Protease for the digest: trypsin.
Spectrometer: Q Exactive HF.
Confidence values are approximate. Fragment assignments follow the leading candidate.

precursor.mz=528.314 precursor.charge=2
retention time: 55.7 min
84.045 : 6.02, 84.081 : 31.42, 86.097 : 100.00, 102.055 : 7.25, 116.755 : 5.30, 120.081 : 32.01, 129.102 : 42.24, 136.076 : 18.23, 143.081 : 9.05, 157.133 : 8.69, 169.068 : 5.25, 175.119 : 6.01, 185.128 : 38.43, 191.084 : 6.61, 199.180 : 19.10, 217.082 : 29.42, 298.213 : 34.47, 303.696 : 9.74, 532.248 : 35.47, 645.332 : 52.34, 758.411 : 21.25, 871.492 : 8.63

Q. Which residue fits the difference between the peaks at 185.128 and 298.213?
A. The gap comes to 113.085. The residue that fits is leucine or isoleucine (L/I), residue mass 113.084.

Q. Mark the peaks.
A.
175.119 y1
532.248 y5
645.332 y6
758.411 y7
871.492 y8
185.128 b2
298.213 b3
157.133 a2
84.045 Imm-E-H2O
86.097 Imm-L/I
102.055 Imm-E

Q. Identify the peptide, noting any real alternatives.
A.
  LALIIGNEGR | 0.99

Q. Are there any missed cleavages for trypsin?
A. No missed sites.